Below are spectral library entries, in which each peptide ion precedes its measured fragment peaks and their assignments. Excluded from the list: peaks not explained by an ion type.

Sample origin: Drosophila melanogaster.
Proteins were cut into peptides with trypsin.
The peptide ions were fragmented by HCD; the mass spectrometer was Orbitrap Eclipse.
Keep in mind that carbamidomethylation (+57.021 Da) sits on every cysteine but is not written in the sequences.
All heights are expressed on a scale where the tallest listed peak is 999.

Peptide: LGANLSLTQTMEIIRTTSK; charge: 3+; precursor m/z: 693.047
171.113  460 (b2)
173.128  276 (internal LS-CO)
183.112  151 (internal LS-H2O)
186.087  174 (internal AN)
187.144  167 (internal LT-CO)
197.128  152 (internal LT-H2O)
200.139  166 (internal NL-CO)
201.123  200 (internal LS)
215.139  168 (internal LT)
228.134  188 (internal NL)
230.113  131 (internal TQ)
242.150  158 (b3)
243.109  172 (internal GAN)
328.197  123 (a4)
356.193  231 (b4)
592.341  224 (y5)
704.876  495 (y12²⁺)
705.427  143 (y6)
761.420  431 (y13²⁺)
795.929  228 (y14-H2O²⁺)
804.934  999 (y14²⁺)
818.507  228 (y7)
861.474  360 (y15²⁺)
918.499  204 (y16²⁺)
947.550  366 (y8)
974.015  135 (y18-NH3²⁺)
982.526  421 (y18²⁺)
1078.591  453 (y9)
1179.638  515 (y10)
1307.697  192 (y11)
1408.746  309 (y12)
1608.858  133 (y14)
Confidence: secure, 99%

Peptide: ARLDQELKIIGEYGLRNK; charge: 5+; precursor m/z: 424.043
211.119  510 (b2-NH3)
228.145  297 (b2)
294.185  211 (y5²⁺)
375.717  679 (y6²⁺)
385.217  189 (internal RLD)
456.256  725 (b4)
468.748  621 (y8²⁺)
525.292  304 (y9²⁺)
534.314  259 (b9²⁺)
570.335  234 (y5-NH3)
581.832  249 (y10²⁺)
584.315  205 (b5)
587.361  999 (y5)
713.358  298 (b6)
750.425  669 (y6)
826.440  464 (b7)
936.489  558 (y8)
Confidence: secure, 99%